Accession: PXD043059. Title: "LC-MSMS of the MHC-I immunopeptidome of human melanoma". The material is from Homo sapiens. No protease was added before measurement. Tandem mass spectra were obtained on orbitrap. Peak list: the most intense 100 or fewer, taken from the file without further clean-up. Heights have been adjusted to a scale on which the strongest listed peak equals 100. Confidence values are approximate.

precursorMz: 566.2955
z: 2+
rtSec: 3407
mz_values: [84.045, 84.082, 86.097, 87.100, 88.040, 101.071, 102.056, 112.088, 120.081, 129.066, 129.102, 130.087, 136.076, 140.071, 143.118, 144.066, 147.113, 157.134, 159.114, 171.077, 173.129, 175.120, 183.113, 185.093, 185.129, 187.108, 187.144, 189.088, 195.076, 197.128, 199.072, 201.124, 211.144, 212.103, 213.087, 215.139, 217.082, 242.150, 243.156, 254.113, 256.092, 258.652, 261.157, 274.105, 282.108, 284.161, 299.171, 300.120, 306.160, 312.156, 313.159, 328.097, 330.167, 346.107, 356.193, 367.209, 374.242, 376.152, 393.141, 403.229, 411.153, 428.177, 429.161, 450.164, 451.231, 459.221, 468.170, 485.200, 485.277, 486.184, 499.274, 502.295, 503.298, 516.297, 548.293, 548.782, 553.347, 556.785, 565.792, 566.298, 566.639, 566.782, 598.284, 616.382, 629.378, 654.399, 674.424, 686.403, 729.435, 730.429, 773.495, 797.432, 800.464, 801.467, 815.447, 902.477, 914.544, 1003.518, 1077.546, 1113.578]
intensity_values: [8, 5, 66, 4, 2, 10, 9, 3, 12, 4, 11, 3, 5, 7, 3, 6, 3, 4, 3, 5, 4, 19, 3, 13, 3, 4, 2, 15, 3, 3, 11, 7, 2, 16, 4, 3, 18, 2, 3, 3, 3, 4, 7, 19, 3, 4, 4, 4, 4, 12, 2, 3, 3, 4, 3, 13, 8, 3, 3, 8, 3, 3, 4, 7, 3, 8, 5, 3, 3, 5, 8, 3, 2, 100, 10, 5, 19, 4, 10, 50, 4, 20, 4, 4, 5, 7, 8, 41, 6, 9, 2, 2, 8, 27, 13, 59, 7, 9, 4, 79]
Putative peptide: QTSEGIPIMR (prob. 0.99)
Modifications: none; Theoretical neutral mass: 1130.5754 Da; Intensity explained: 52%; Backbone bonds with an ion: 8 of 9; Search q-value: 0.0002; Measured neutral mass: 1130.576 Da; Residues the ladder does not order: P7-I8
Explained peaks:
- 175.12: y(1)
- 306.16: y(2)
- 516.30: y(4)
- 629.38: y(5)
- 686.40: y(6)
- 815.45: y(7)
- 902.48: y(8)
- 1003.52: y(9)
- 499.27: y(4)-NH3
- 797.43: y(7)-H2O
- 212.10: b(2)-H2O
- 213.09: b(2)-NH3
- 300.12: b(3)-NH3
- 428.18: b(4)-H2O
- 429.16: b(4)-NH3
- 485.20: b(5)-H2O
- 486.18: b(5)-NH3
- 598.28: b(6)-H2O
- 101.07: a(1)
- 566.30: parent 2+
- 171.08: int(TS-H2O)
- 189.09: int(TS)
- 199.07: int(SE-H2O)
- 211.14: int(IP)
- 217.08: int(SE)
- 256.09: int(SEG-H2O)
- 274.11: int(SEG)
- 84.05: imm(E-H2O)
- 86.10: imm(L/I)
- 102.06: imm(E)
- 112.09: imm(R-NH3)
- 87.10: imm(L/I) 13C